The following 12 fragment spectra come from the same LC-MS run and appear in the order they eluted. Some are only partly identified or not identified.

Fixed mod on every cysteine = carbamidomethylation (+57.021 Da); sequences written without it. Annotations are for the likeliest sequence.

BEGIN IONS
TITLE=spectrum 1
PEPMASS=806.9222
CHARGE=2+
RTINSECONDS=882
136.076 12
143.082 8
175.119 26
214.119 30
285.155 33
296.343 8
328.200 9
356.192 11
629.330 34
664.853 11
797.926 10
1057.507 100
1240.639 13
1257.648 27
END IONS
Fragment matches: 175.119 [y1]; 1257.648 [y12]; 629.330 [y12++]; 664.853 [y13++]; 143.082 [b2]; 214.119 [b3]; 285.155 [b4]; 356.192 [b5]; 328.200 [a5]
Proposed peptide: AAAAAPTEAGGTEAIRR [90%]
Protein: Tetratricopeptide repeat family protein (CCNA_01396, A0A0H3C996)
Position in protein: 97-113
Stretches of unproven order: P6-R16

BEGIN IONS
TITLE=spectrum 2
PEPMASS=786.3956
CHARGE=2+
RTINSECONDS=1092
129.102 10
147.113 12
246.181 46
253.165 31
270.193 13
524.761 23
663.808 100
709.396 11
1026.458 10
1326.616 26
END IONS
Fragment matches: 147.113 [y1]; 246.181 [y2]; 270.193 [b2]; 709.396 [b6]; 524.761 [b9++]; 1326.616 [b11]; 663.808 [b11++]; 129.102 [y1-H2O]; 253.165 [b2-NH3]
Proposed peptide: LRPNIDSHDYDVK [90%]
Protein: Translation initiation factor IF-3 (infC, B8H312)
Position in protein: 95-107
Stretches of unproven order: L1-R2, P3-D6, S7-D9, Y10-D11

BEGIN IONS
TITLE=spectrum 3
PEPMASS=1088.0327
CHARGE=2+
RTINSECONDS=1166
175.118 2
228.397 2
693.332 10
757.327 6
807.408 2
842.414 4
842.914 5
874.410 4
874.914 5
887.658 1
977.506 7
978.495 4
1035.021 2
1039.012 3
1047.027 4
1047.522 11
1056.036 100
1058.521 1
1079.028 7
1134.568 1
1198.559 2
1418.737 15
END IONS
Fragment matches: 175.118 [y1]; 757.327 [y6]; 1198.559 [y10]; 874.410 [y15++]; 977.506 [b9]; 1418.737 [b13]; 693.332 [y6-CH4SO]; 1134.568 [y10-CH4SO]; 842.414 [y15-CH4SO++]; 1056.036 [precursor-CH4SO++]; 1079.028 [precursor-H2O++]; 842.914 [y15-CH4SO++ isotope]; 874.914 [y15++ isotope]
Proposed peptide: KLGEPHSIDRLGDASYNM[Oxidation]R [60%]

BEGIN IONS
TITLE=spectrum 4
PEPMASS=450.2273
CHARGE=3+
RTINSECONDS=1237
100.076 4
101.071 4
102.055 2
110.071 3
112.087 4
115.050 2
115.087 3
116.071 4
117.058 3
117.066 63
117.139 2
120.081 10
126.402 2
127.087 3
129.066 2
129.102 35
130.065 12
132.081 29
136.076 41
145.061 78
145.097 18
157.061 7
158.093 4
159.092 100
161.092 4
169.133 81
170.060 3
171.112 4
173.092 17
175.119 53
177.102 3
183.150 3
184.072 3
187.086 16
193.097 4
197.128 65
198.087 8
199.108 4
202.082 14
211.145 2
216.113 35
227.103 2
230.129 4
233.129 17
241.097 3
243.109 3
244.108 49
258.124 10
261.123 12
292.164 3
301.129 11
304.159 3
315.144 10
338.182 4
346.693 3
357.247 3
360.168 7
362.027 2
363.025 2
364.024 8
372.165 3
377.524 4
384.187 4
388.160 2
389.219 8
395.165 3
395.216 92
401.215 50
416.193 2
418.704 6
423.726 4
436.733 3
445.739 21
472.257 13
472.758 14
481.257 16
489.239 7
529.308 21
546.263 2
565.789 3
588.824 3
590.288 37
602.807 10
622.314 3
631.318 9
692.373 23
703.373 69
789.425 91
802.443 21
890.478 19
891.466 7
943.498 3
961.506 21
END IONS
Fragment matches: 175.119 [y1]; 304.159 [y2]; 401.215 [y3]; 529.308 [y4]; 692.373 [y5]; 346.693 [y5++]; 789.425 [y6]; 395.216 [y6++]; 890.478 [y7]; 445.739 [y7++]; 961.506 [y8]; 481.257 [y8++]; 602.807 [y10++]; 631.318 [y11++]; 145.061 [b2]; 202.082 [b3]; 388.160 [b4]; 158.093 [y1-NH3]; 384.187 [y3-NH3]; 436.733 [y7-H2O++]; 943.498 [y8-H2O]; 472.257 [y8-H2O++]; 565.789 [y9-NH3++]; 622.314 [y11-H2O++]; 184.072 [b3-H2O]; 117.066 [a2]; 360.168 [a4]; 115.050 [int. GG]; 145.097 [int. AT-CO]; 171.112 [int. TP-CO]; 173.092 [int. AT]; 199.108 [int. TP]; 216.113 [int. GW-CO]; 227.103 [int. PE]; 230.129 [int. WA-CO]; 233.129 [int. PY-CO]; 244.108 [int. GW]; 258.124 [int. WA]; 261.123 [int. PY]; 292.164 [int. YK]; 301.129 [int. GGW]; 315.144 [int. GWA]; 372.165 [int. GGWA]; 389.219 [int. PYK]; 416.193 [int. GWAT]; 102.055 [Imm-E]; 112.087 [Imm-R-NH3]; 136.076 [Imm-Y]; 159.092 [Imm-W]; 472.758 [y8-H2O++ isotope]
Proposed peptide: SGGWATPYKPER [99%]
Protein: DNA-directed RNA polymerase subunit beta (rpoB, B8GZW7)
Position in protein: 240-251
Stretches of unproven order: none

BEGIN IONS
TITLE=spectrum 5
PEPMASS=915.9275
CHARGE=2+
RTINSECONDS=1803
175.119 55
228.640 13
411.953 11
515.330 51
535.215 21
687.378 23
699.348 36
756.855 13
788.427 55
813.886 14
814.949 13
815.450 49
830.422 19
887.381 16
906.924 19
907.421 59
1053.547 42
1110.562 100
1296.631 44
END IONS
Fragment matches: 175.119 [y1]; 515.330 [y4]; 687.378 [y6]; 788.427 [y7]; 1053.547 [y9]; 1110.562 [y10]; 1296.631 [y11]; 699.348 [y12++]; 756.855 [y13++]; 813.886 [y14++]; 535.215 [b5]; 906.924 [precursor-H2O++]; 907.421 [precursor-NH3++]
Proposed peptide: GFNDTWGHQTGDQVIR [99%]
Protein: diguanylate cyclase (dgcB, A0A0H3CAN8)
Position in protein: 224-239
Stretches of unproven order: G1-F2, H8-Q9, G11-D12, Q13-I15

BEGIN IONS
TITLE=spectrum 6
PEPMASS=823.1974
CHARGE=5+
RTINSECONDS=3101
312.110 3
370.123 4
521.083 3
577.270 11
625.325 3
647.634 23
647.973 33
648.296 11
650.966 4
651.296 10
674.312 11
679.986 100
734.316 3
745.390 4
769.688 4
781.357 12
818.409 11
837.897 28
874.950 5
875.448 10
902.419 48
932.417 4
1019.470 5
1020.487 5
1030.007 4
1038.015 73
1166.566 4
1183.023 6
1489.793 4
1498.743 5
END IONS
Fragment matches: 781.357 [y13++]; 837.897 [y14++]; 902.419 [y15++]; 647.634 [y16+++]; 1019.470 [y17++]; 679.986 [y17+++]; 769.688 [y20+++]; 1498.743 [b15]; 818.409 [b16++]; 874.950 [b17++]; 1038.015 [b21++]; 647.973 [y16+++ isotope]
Proposed peptide: DGALDNPKVDAVFGVHIGPGDPHELNYRPEGFYASSDR [60%]

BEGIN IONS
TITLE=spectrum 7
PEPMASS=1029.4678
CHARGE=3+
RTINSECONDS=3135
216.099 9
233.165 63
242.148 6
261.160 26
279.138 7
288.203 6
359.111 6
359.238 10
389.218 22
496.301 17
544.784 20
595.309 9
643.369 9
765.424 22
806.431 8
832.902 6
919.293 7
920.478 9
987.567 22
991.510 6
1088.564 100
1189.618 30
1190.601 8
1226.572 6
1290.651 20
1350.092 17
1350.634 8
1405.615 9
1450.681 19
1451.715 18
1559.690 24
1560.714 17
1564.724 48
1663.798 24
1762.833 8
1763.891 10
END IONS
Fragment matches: 288.203 [y2]; 359.238 [y3]; 496.301 [y4]; 643.369 [y5]; 806.431 [y6]; 920.478 [y7]; 991.510 [y8]; 1088.564 [y9]; 544.784 [y9++]; 1189.618 [y10]; 595.309 [y10++]; 1290.651 [y11]; 1450.681 [y12]; 1564.724 [y13]; 1663.798 [y14]; 261.160 [b2]; 389.218 [b3]; 233.165 [a2]; 216.099 [int. QS]; 242.148 [int. LQ]
Proposed peptide: FLQSCAEDNMQVVNCTTPANYFHALR [99%]
Protein: 2-oxoglutarate dehydrogenase E1 component (sucA, A0A0H3C4B5)
Position in protein: 779-804
Stretches of unproven order: F1-L2, S4-V12, L25-R26

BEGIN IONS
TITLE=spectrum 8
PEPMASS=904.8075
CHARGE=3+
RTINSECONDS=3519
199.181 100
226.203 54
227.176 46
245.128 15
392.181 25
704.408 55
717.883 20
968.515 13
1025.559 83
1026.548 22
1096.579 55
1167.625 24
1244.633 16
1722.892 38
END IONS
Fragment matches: 704.408 [y6]; 968.515 [y8]; 1025.559 [y9]; 1096.579 [y10]; 1167.625 [y11]; 227.176 [b2]; 199.181 [a2]
Proposed peptide: ILADYDTAKPGWTIAAGTYPLYVGR [90%]
Protein: Beta-glucosidase (CCNA_01832, A0A0H3C8A9)
Position in protein: 718-742
Stretches of unproven order: A3-I14, T18-Y19, P20-R25

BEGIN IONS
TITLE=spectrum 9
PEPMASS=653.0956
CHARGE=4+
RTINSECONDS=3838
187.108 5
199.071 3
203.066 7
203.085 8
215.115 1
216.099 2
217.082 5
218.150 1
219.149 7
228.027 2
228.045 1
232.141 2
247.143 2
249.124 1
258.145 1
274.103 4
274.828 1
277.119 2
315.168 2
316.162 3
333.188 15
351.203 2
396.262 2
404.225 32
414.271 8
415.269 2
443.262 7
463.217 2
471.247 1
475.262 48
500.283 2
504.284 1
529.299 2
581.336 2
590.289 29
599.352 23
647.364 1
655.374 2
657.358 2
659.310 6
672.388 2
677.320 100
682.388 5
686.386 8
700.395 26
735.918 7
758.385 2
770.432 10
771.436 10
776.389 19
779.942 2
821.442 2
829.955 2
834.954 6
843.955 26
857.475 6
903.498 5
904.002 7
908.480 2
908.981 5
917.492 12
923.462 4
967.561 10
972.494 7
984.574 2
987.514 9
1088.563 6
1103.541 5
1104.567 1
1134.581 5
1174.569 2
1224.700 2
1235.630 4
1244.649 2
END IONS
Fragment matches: 232.141 [y2]; 333.188 [y3]; 404.225 [y4]; 475.262 [y5]; 590.289 [y6]; 677.320 [y7]; 776.389 [y8]; 923.462 [y9]; 443.262 [b4]; 500.283 [b5]; 599.352 [b6]; 700.395 [b7]; 967.561 [b10]; 1224.700 [b12]; 686.386 [b13++]; 735.918 [b14++]; 843.955 [b16++]; 917.492 [b17++]; 215.115 [y2-NH3]; 316.162 [y3-NH3]; 659.310 [y7-H2O]; 758.385 [y8-H2O]; 581.336 [b6-H2O]; 682.388 [b7-H2O]; 770.432 [b15-H2O++]; 834.954 [b16-H2O++]; 908.480 [b17-H2O++]; 908.981 [b17-NH3++]; 415.269 [a4]; 187.108 [int. VS]; 199.071 [int. SE-H2O]; 203.066 [int. SD]; 216.099 [int. SQ]; 217.082 [int. SE]; 219.149 [int. FV-CO]; 247.143 [int. FV]; 249.124 [int. EF-CO]; 258.145 [int. KE]; 274.103 [int. SDA]; 277.119 [int. EF]; 315.168 [int. SQV]; 396.262 [int. PGLK]; 463.217 [int. EFVS]; 504.284 [int. KEFV]
Proposed peptide: KSQVGVTPGLKEFVSEFVSDAATGR [99%]
Protein: Phosphate-binding protein (CCNA_01583, A0A0H3C9T4)
Position in protein: 287-311
Stretches of unproven order: K1-V4, P8-L10, K11-E12, S15-E16, G24-R25
Probably mixed in: MAMDSLQDPVAK, charge 2, m/z 653.31; its peaks: 203.085 [b2]; 218.150 [y2]; 414.271 [y4]; 529.299 [y5]; 657.358 [y6]; 857.475 [y8]; 972.494 [y9]; 1103.541 [y10]

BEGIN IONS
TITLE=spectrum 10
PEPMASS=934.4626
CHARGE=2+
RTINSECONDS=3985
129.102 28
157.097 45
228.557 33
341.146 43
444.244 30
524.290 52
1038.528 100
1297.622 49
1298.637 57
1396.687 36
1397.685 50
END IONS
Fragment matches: 524.290 [y4]; 1038.528 [y9]; 1297.622 [y11]; 1396.687 [y12]; 157.097 [b2]; 341.146 [b4-H2O]; 129.102 [a2]; 1397.685 [y12 isotope]
Proposed peptide: GVDSIVCVSVNDVFVMK [90%]
Protein: Glutathione-dependent peroxiredoxin (CCNA_03505, A0A0H3CD91)
Position in protein: 68-84
Stretches of unproven order: G1-V2, D3-I5, C7-V8, S9-V13, F14-K17

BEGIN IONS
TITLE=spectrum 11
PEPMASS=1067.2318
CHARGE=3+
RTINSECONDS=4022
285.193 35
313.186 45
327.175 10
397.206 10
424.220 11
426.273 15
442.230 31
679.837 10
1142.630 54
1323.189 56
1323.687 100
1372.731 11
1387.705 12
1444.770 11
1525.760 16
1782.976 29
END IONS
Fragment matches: 1142.630 [y10]; 1782.976 [y16]; 1323.189 [y24++]; 1387.705 [y25++]; 313.186 [b4]; 426.273 [b5]; 285.193 [a4]; 1323.687 [y24++ isotope]
Proposed peptide: GAALLEPYSDADTLGLQLTQPEQGLALMKR [60%]

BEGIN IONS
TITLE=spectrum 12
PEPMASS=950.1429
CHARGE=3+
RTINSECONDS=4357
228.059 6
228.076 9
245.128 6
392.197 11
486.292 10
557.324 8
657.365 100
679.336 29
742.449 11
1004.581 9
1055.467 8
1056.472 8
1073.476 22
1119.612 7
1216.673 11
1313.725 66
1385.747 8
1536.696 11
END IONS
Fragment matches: 742.449 [y7]; 1004.581 [y9]; 1119.612 [y10]; 1216.673 [y11]; 1313.725 [y12]; 657.365 [y12++]; 1073.476 [b10]; 1055.467 [b10-H2O]; 245.128 [int. PF]; 392.197 [int. PFF]; 1056.472 [b10-H2O isotope]
Proposed peptide: AHPEMSLGSYPFFAPPDVYGANLVLR [60%]

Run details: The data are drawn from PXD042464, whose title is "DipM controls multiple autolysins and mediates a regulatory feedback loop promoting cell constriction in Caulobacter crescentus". In terms of species, the sample is from Caulobacter vibrioides. Recorded for this sample: strain: NA1000 derivative; material: cells; extract: anti-FLAG co-immunoprecipitation after formaldehyde crosslinking. Enzymatic digestion was performed using trypsin. Tandem mass spectra were obtained on Q Exactive Plus by means of HCD fragmentation.